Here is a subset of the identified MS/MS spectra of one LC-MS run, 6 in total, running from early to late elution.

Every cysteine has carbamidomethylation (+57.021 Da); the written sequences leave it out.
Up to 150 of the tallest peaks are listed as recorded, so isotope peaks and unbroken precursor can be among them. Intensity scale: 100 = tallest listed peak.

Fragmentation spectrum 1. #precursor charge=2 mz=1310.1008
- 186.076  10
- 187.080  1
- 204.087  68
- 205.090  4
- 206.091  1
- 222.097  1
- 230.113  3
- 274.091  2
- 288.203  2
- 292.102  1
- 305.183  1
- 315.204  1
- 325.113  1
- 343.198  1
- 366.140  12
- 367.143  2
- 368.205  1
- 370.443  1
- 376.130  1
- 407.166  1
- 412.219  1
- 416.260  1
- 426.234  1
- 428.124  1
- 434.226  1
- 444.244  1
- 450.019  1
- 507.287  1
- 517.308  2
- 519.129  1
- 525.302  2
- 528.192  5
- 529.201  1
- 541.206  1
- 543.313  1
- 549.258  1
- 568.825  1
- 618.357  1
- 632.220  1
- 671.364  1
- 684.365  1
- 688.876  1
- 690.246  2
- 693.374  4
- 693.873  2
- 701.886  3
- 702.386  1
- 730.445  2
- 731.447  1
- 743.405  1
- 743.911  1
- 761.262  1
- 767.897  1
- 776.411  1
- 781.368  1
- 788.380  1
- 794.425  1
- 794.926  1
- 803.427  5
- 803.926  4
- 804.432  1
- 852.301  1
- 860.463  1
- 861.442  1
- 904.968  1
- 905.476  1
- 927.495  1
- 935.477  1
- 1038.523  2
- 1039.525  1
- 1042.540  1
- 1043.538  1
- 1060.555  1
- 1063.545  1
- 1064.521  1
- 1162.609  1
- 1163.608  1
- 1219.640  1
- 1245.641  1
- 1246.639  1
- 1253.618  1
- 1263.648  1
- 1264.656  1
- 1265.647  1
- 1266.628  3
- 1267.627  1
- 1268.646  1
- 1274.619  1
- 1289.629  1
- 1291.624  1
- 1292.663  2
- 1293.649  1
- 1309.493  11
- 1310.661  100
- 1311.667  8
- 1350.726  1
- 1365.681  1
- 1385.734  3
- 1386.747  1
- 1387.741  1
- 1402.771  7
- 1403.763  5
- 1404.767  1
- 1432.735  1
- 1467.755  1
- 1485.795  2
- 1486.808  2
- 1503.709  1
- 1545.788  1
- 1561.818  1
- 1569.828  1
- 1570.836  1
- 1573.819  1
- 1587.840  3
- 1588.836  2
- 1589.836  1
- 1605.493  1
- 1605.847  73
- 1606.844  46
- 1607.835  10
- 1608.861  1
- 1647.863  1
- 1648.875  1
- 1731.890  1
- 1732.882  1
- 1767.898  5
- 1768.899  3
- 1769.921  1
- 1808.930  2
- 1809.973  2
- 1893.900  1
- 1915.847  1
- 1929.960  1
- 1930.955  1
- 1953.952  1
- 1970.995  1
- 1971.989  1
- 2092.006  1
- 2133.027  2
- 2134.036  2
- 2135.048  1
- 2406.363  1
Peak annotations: 288.203: y2; 517.308: y4; 618.357: y5; 860.463: y7; 230.113: b3; 343.198: b4; 444.244: b5; 543.313: b6; 426.234: b5-H2O; 525.302: b6-H2O; 315.204: a4; 186.076: HexNAc-H2O oxonium; 204.087: HexNAc oxonium; 366.140: HexHexNAc oxonium; 528.192: Hex2HexNAc oxonium; 701.886: Y0²⁺; 803.427: Y1²⁺; 904.968: Y2²⁺; 1402.771: Y0; 1605.847: Y1; 1808.930: Y2; 2133.027: Y4; 187.080: HexNAc-H2O oxonium M+1; 205.090: HexNAc oxonium M+1; 206.091: HexNAc oxonium M+2; 367.143: HexHexNAc oxonium M+1; 702.386: Y0²⁺ M+1; 803.926: Y1²⁺ M+1; 804.432: Y1²⁺ M+2; 905.476: Y2²⁺ M+1; 1403.763: Y0 M+1; 1404.767: Y0 M+2; 1606.844: Y1 M+1; 1607.835: Y1 M+2; 2134.036: Y4 M+1; 2135.048: Y4 M+2
Proposed sequence: TGALTVQN(+1216.42)TTQLR
Estimated confidence: 0.90
Runners-up: none found
Backbone bonds with an ion: 7 of 12

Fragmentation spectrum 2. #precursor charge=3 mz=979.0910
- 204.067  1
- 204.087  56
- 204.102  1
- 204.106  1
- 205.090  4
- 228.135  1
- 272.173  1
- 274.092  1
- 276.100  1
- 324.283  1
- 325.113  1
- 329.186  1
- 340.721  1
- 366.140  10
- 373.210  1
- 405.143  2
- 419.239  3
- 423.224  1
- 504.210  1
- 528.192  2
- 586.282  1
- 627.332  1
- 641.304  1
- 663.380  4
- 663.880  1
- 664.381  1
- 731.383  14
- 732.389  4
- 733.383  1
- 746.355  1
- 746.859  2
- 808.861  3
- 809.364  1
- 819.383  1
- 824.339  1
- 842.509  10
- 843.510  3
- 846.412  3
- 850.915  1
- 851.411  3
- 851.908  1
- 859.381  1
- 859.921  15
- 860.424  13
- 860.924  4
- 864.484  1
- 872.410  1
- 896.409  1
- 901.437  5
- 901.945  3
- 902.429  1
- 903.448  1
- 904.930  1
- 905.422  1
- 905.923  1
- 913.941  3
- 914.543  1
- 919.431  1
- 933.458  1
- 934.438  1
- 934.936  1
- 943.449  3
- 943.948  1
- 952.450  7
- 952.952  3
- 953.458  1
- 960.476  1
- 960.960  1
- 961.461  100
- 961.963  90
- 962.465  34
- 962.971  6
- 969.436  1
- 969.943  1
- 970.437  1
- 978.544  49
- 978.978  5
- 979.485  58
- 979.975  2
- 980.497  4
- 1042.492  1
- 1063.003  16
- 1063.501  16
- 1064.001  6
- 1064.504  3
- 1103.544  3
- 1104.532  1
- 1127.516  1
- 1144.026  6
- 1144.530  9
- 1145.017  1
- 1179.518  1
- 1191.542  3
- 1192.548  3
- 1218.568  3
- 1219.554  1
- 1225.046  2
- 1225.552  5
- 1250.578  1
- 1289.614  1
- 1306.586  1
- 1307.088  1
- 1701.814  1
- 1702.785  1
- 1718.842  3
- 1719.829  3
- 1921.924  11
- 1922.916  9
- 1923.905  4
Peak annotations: 419.239: y3; 731.383: y6; 846.412: y7; 1103.544: y9; 1218.568: y10; 1289.614: y11; 746.355: y13²⁺; 204.087: HexNAc oxonium; 366.140: HexHexNAc oxonium; 528.192: Hex2HexNAc oxonium; 641.304: Y1³⁺; 859.921: Y0²⁺; 961.461: Y1²⁺; 1063.003: Y2²⁺; 1144.026: Y3²⁺; 1225.046: Y4²⁺; 1718.842: Y0; 1921.924: Y1; 205.090: HexNAc oxonium M+1; 732.389: y6 M+1; 746.859: y13²⁺ M+1; 860.424: Y0²⁺ M+1; 860.924: Y0²⁺ M+2; 961.963: Y1²⁺ M+1; 962.465: Y1²⁺ M+2; 962.971: Y1²⁺ M+3; 1063.501: Y2²⁺ M+1; 1064.001: Y2²⁺ M+2; 1064.504: Y2²⁺ M+3; 1144.530: Y3²⁺ M+1; 1922.916: Y1 M+1; 1923.905: Y1 M+2
Proposed sequence: IN(+1216.42)TTADEKDPTNPFR
Estimated confidence: 0.90
Runners-up: none found
Backbone bonds with an ion: 7 of 14

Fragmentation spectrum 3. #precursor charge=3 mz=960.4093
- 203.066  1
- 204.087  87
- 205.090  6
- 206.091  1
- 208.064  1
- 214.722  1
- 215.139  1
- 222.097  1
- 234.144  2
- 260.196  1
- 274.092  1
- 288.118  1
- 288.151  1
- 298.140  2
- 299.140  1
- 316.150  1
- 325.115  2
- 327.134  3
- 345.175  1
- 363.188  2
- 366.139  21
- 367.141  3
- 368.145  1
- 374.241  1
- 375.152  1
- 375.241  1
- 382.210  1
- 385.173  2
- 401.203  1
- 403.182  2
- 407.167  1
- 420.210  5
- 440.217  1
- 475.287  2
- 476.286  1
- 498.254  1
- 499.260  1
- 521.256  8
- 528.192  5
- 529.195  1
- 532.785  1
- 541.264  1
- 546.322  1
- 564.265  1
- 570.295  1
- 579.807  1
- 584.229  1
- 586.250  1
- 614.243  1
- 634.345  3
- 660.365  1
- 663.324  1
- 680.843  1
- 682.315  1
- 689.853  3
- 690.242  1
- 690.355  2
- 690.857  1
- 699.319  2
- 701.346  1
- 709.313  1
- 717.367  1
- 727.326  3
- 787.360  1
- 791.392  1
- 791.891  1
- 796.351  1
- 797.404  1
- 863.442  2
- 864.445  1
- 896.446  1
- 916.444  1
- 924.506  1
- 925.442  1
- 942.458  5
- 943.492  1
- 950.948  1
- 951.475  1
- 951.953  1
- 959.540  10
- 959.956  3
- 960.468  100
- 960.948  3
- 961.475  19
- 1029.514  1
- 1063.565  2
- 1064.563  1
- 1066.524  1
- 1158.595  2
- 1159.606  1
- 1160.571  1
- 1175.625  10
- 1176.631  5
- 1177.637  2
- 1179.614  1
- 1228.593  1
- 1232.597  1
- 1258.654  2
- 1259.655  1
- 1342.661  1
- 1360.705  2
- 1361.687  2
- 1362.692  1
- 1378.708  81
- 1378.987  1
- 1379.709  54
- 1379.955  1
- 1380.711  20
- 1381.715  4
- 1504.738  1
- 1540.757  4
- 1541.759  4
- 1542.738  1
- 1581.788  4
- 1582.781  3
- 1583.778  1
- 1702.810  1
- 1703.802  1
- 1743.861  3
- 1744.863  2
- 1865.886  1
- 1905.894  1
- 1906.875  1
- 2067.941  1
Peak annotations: 260.196: y2; 475.287: y4; 403.182: b4; 298.140: b3-H2O; 385.173: b4-H2O; 204.087: HexNAc oxonium; 366.139: HexHexNAc oxonium; 528.192: Hex2HexNAc oxonium; 689.853: Y1²⁺; 1175.625: Y0; 1378.708: Y1; 1581.788: Y2; 1743.861: Y3; 205.090: HexNAc oxonium M+1; 206.091: HexNAc oxonium M+2; 367.141: HexHexNAc oxonium M+1; 368.145: HexHexNAc oxonium M+2; 476.286: y4 M+1; 529.195: Hex2HexNAc oxonium M+1; 690.355: Y1²⁺ M+1; 690.857: Y1²⁺ M+2; 1176.631: Y0 M+1; 1177.637: Y0 M+2; 1379.709: Y1 M+1; 1380.711: Y1 M+2; 1381.715: Y1 M+3; 1582.781: Y2 M+1; 1583.778: Y2 M+2; 1744.863: Y3 M+1
Proposed sequence: DSLSIN(+1702.58)ATNIK selected as M+1
Estimated confidence: 0.90
Runners-up: none found
Backbone bonds with an ion: 3 of 10

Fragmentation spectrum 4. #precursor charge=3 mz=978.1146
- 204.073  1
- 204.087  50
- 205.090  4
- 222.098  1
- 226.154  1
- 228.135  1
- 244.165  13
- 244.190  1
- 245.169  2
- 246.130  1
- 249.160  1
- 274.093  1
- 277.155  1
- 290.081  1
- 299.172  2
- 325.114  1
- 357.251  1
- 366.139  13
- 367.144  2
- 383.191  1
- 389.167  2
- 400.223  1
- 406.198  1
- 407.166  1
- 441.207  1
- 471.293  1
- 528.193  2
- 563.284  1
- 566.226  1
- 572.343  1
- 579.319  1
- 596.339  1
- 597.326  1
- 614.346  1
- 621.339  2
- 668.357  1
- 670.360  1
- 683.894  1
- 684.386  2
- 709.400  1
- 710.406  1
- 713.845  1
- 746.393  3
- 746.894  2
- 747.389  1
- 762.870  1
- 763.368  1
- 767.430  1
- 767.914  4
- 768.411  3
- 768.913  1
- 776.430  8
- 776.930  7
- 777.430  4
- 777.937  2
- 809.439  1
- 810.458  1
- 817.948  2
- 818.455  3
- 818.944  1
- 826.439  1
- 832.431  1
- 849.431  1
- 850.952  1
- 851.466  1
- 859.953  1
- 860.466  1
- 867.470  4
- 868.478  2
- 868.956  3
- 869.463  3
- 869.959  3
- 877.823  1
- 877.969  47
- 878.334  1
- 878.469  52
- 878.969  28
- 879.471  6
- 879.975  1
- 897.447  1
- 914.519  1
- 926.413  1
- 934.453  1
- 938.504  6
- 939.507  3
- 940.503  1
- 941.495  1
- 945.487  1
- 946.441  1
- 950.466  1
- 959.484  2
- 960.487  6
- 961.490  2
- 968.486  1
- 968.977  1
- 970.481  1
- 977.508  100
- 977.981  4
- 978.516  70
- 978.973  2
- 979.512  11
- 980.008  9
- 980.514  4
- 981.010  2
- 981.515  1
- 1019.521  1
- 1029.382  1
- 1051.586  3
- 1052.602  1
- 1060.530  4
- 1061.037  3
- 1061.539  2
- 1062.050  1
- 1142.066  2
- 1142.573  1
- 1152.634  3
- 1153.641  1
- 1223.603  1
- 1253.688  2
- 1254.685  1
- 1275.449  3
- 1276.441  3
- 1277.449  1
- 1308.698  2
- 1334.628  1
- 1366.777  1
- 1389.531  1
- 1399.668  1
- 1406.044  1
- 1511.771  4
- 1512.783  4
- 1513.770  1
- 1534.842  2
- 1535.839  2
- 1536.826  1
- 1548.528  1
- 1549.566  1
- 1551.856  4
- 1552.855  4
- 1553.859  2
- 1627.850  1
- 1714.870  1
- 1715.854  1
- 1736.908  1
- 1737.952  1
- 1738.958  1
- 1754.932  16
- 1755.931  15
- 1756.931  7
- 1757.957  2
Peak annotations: 244.165: y2; 572.343: y5; 709.400: y6; 810.458: y7; 867.470: y8; 938.504: y9; 1051.586: y10; 1152.634: y11; 1253.688: y12; 1366.777: y13; 683.894: y13²⁺; 299.172: b3; 400.223: b4; 1308.698: b13; 226.154: y2-H2O; 204.087: HexNAc oxonium; 366.139: HexHexNAc oxonium; 528.193: Hex2HexNAc oxonium; 776.430: Y0²⁺; 877.969: Y1²⁺; 1060.530: Y3²⁺; 1551.856: Y0; 1754.932: Y1; 228.135: internal NL; 205.090: HexNAc oxonium M+1; 245.169: y2 M+1; 367.144: HexHexNAc oxonium M+1; 710.406: y6 M+1; 776.930: Y0²⁺ M+1; 777.430: Y0²⁺ M+2; 777.937: Y0²⁺ M+3; 868.478: y8 M+1; 878.469: Y1²⁺ M+1; 878.969: Y1²⁺ M+2; 879.471: Y1²⁺ M+3; 939.507: y9 M+1; 940.503: y9 M+2; 1061.037: Y3²⁺ M+1; 1061.539: Y3²⁺ M+2; 1153.641: y11 M+1; 1254.685: y12 M+1; 1552.855: Y0 M+1; 1553.859: Y0 M+2; 1755.931: Y1 M+1; 1756.931: Y1 M+2
Proposed sequence: AN(+1378.48)LTTLAGTHTNIPK selected as M+2
Estimated confidence: 0.90
Runners-up: none found
Backbone bonds with an ion: 10 of 14

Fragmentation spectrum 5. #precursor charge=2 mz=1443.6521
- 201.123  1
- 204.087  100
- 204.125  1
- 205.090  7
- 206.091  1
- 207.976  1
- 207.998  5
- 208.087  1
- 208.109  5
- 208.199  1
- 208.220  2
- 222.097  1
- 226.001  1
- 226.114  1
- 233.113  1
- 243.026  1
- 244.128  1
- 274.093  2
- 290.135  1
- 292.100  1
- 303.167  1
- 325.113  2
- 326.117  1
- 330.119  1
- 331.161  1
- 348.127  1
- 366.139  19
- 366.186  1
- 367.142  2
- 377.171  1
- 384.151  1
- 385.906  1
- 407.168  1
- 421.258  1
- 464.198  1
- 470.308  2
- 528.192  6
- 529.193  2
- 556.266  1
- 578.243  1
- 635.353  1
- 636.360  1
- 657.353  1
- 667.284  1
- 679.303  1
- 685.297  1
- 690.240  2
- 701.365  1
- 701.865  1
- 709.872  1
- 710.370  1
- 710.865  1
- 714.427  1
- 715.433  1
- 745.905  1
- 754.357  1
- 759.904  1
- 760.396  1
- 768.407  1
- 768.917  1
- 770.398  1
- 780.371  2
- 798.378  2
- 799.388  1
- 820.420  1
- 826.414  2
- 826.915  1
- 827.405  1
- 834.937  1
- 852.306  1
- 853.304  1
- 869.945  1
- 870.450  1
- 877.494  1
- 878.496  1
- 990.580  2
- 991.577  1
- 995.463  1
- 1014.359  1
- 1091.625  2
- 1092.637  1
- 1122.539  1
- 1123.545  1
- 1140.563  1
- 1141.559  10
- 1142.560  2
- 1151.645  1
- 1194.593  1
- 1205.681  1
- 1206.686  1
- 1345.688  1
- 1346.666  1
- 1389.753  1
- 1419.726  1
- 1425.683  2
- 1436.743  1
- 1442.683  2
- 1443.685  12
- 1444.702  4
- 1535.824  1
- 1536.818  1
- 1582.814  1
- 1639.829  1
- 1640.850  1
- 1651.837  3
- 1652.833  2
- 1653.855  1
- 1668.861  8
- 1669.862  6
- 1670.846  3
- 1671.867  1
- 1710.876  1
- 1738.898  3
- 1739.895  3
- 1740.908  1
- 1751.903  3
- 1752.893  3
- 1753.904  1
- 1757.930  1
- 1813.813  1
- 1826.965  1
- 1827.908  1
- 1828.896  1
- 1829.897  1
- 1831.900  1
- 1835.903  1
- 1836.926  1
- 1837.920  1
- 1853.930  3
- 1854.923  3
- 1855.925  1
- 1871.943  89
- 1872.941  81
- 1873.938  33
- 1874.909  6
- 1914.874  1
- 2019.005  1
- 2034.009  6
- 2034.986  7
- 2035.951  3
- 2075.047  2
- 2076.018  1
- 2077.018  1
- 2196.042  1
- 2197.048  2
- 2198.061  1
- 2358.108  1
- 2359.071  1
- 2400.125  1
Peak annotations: 470.308: b4; 877.494: b7; 990.580: b8; 1091.625: b9; 204.087: HexNAc oxonium; 366.139: HexHexNAc oxonium; 528.192: Hex2HexNAc oxonium; 1668.861: Y0; 1871.943: Y1; 2075.047: Y2; 244.128: internal SGV; 331.161: internal SSGV; 205.090: HexNAc oxonium M+1; 367.142: HexHexNAc oxonium M+1; 529.193: Hex2HexNAc oxonium M+1; 878.496: b7 M+1; 991.577: b8 M+1; 1092.637: b9 M+1; 1669.862: Y0 M+1; 1872.941: Y1 M+1; 1873.938: Y1 M+2
Proposed sequence: TVIRPFYLTN(+1216.42)SSGVD selected as M+1
Estimated confidence: 0.90
Runners-up: none found
Backbone bonds with an ion: 4 of 14

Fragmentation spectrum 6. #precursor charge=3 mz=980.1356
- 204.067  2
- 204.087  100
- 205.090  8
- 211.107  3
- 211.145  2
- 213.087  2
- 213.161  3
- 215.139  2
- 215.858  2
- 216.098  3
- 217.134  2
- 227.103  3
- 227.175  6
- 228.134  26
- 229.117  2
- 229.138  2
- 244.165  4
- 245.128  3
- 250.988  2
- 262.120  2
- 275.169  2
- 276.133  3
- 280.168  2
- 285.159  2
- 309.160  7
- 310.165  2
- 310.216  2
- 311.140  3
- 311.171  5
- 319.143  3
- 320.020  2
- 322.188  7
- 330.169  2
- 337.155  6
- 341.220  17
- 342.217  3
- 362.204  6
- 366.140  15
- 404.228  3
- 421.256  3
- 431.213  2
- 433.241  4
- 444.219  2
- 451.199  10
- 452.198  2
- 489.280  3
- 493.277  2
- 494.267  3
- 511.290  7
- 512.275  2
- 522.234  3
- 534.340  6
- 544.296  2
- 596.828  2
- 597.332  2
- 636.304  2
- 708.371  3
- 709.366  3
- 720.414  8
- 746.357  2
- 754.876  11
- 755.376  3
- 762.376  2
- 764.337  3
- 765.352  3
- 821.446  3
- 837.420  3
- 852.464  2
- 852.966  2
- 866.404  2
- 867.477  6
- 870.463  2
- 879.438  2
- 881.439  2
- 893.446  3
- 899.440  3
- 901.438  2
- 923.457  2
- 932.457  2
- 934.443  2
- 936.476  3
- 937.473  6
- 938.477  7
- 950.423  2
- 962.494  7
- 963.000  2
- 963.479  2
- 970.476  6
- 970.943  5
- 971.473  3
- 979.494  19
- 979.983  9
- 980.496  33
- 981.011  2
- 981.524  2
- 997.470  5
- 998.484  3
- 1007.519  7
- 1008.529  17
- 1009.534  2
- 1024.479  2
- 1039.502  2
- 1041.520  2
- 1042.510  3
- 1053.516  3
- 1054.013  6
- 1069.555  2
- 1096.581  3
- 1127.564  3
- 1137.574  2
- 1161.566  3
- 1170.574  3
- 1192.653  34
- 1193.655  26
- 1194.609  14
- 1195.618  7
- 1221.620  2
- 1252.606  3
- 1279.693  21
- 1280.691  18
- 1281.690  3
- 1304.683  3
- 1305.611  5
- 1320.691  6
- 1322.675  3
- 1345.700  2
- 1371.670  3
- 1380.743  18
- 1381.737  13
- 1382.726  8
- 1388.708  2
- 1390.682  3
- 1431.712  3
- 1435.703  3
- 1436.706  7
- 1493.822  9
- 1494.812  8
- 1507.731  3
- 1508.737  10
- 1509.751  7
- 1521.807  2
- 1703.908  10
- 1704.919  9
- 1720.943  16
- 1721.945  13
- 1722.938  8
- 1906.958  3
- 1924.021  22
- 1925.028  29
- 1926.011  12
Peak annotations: 322.188: y2; 421.256: y3; 534.340: y4; 720.414: y5; 867.477: y6; 1192.653: y9; 1279.693: y10; 1380.743: y11; 1493.822: y12; 228.134: b2; 341.220: b3; 404.228: y3-NH3; 211.107: b2-NH3; 511.290: b5-H2O; 837.420: b8-NH3; 1170.574: b10-NH3; 204.087: HexNAc oxonium; 366.140: HexHexNAc oxonium; 1720.943: Y0; 1924.021: Y1; 213.087: internal PD; 213.161: internal LV; 215.139: internal LT; 229.117: internal DL; 205.090: HexNAc oxonium M+1; 229.138: b2 M+1; 1193.655: y9 M+1; 1280.691: y10 M+1; 1281.690: y10 M+2; 1381.737: y11 M+1; 1721.945: Y0 M+1; 1722.938: Y0 M+2; 1925.028: Y1 M+1
Proposed sequence: LNLTSPDLFWLVFR, glycosylated (about 1216 Da of glycan, composition uncertain), taking the precursor as the M+1 isotope peak
Estimated confidence: 0.90
Runners-up: none found

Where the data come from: The sample originates from Homo sapiens. Proteolysis was carried out with trypsin. MS instrument: Q Exactive Plus | fragmentation: HCD.